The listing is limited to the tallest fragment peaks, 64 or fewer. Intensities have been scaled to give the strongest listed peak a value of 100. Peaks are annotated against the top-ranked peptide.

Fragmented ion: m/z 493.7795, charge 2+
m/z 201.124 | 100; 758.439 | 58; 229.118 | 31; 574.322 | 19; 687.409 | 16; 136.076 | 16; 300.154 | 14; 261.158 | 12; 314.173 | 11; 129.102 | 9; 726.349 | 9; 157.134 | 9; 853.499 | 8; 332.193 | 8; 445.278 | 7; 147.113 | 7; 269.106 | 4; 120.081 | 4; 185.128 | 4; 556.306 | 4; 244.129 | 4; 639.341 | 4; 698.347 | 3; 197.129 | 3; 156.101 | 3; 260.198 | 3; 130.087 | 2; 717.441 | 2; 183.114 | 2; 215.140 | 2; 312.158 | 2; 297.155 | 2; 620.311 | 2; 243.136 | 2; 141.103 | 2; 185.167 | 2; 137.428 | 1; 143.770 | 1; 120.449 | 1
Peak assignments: y_1 (147.113), y_2 (261.158), y_3 (332.193), y_4 (445.278), y_5 (574.322), y_6 (687.409), y_7 (758.439), b_2 (229.118), b_3 (300.154), y_1-H2O (129.102), y_1-NH3 (130.087), y_2-NH3 (244.129), y_5-H2O (556.306), y_8-H2O (853.499), a_2 (201.124), int. IA-CO (157.134), int. IA (185.128), int. IE-CO (215.140), int. IE (243.136), int. AIE (314.173)
Potential peptides:
1. DIAIELANK [0.75]
2. DIALEIANK [0.25]
Mass alone cannot separate the I and L versions.
Measured neutral mass: 985.544 Da

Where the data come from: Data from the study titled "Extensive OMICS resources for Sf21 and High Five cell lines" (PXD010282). Organisms in this study: Spodoptera frugiperda and Trichoplusia ni. Sample conditions: strain: High Five; material: cells; extract: tryptic peptides, high pH reversed-phase prefractionated; method: MaxQuant Andromeda peak list, HCD FTMS. Proteins were proteolysed with trypsin. Peaks come from MaxQuant's processed lists, in which most multiply charged fragments are given as 1+.